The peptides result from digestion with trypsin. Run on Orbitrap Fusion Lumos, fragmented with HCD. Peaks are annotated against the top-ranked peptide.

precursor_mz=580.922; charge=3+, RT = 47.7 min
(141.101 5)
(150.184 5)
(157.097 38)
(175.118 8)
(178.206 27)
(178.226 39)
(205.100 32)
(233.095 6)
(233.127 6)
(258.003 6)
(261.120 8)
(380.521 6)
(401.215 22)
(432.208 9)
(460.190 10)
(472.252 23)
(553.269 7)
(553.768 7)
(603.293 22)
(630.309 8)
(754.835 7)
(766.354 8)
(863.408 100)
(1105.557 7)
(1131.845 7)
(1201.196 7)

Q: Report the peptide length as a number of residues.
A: 14 residues.

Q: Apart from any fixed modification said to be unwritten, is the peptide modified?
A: Yep: carbamidomethylation on C6 and a diglycine remnant of ubiquitin on K7.

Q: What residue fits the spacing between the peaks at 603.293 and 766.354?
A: The separation is 163.061, consistent with tyrosine (Y) at residue mass 163.063.

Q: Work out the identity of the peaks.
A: {"y7": 863.408, "a2": 205.100, "y4": 472.252, "y3": 401.215, "y5": 603.293, "y7++": 432.208, "y6": 766.354, "y1": 175.118, "y8": 1105.557, "y12++": 754.835, "b2": 233.095}

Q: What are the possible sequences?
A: TMDAGC(cam)K(gg)PYMAPER (prob. 99%)

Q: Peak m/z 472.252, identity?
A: For m/z 472.252, the assignment is y4: the last 4 residues (APER), charge 1+.

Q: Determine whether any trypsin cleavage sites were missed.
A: Missed cleavages: none.

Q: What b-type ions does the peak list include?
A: b2.

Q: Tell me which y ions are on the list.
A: y1, y3, y4, y5, y6, y7, y8 and y12.